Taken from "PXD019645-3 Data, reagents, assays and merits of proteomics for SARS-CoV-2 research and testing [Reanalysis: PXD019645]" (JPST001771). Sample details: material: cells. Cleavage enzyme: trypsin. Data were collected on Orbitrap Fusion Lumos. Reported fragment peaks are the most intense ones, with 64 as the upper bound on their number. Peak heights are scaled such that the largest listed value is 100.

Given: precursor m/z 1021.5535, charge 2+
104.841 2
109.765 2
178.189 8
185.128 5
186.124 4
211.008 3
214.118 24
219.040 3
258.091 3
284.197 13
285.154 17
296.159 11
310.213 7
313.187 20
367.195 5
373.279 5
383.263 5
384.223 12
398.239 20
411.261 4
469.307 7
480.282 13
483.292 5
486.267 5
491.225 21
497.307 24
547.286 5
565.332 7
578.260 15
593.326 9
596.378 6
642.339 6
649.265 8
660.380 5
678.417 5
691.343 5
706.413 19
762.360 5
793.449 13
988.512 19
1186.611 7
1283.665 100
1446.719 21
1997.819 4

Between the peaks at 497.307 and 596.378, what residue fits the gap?
The match is valine (V): gap 99.071, residue mass 99.068.

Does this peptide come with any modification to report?
Yes - carbamidomethylation on C17.

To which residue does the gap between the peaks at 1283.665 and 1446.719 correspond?
The spacing comes out at 163.054. That corresponds to tyrosine (Y), residue mass 163.063.

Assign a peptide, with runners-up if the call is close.
* VNVALVYPPTPTVISPC[Carbamidomethyl]SK (confident)

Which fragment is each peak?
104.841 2 ?
109.765 2 ?
178.189 8 ?
185.128 5 internal AL
186.124 4 a2+
211.008 3 ?
214.118 24 b2+
219.040 3 ?
258.091 3 internal PC[Carbamidomethyl]
284.197 13 internal VAL
285.154 17 internal NVA
296.159 11 b3-NH3+
310.213 7 ?
313.187 20 b3+
367.195 5 b4-NH3+
373.279 5 ?
383.263 5 internal VALV
384.223 12 b4+
398.239 20 internal NVAL
411.261 4 internal PTVI
469.307 7 ?
480.282 13 b5-NH3+
483.292 5 ?
486.267 5 ?
491.225 21 y4+
497.307 24 b5+
547.286 5 ?
565.332 7 ?
578.260 15 y5+
593.326 9 internal PPTPTV
596.378 6 b6+
642.339 6 y12++
649.265 8 ?
660.380 5 ?
678.417 5 ?
691.343 5 y6+
706.413 19 ?
762.360 5 ?
793.449 13 ?
988.512 19 y9+
1186.611 7 y11+
1283.665 100 y12+
1446.719 21 y13+
1997.819 4 ?